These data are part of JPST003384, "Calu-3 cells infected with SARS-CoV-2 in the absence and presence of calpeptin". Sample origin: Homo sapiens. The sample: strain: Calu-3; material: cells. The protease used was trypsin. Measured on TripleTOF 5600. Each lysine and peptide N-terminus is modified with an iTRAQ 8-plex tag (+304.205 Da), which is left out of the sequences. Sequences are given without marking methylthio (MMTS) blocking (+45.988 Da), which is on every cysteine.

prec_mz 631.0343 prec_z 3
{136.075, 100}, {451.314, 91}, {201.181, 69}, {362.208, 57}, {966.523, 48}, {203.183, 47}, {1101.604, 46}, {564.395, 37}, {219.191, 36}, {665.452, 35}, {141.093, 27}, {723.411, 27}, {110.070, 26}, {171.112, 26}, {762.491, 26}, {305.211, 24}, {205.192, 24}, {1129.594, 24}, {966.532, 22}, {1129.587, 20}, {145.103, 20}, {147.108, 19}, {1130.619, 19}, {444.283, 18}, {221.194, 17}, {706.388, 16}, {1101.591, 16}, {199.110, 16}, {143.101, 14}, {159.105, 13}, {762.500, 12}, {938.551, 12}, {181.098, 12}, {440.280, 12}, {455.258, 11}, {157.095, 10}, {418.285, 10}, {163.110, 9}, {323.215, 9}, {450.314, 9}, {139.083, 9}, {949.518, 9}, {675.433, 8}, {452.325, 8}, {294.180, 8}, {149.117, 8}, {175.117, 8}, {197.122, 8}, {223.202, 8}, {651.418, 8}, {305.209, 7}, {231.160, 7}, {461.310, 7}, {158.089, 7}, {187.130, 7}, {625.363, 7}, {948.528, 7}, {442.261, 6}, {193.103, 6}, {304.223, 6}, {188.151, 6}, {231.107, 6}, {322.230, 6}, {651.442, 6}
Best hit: RFDVSGYPTLK
Match probability: 50%
Lower-ranked matches: RFDVSGYPTIK - 50%
These differ only by I and L, which have the same mass.
Fragment assignments under the best match: {"y1+": 451.314, "y2+": 564.395, "y3+": 665.452, "y4+": 762.500, "b1+": 461.310, "b1++": 231.160, "b3+": 723.411, "b3++": 362.208, "b5++": 455.258, "b6+": 966.532, "b7+": 1129.594, "b3-NH3+": 706.388, "b6-H2O+": 948.528, "b6-NH3+": 949.518, "a7+": 1101.604, "parent-NH3+++": 625.363, "imm(Y)": 136.075, "tag ion": 305.211}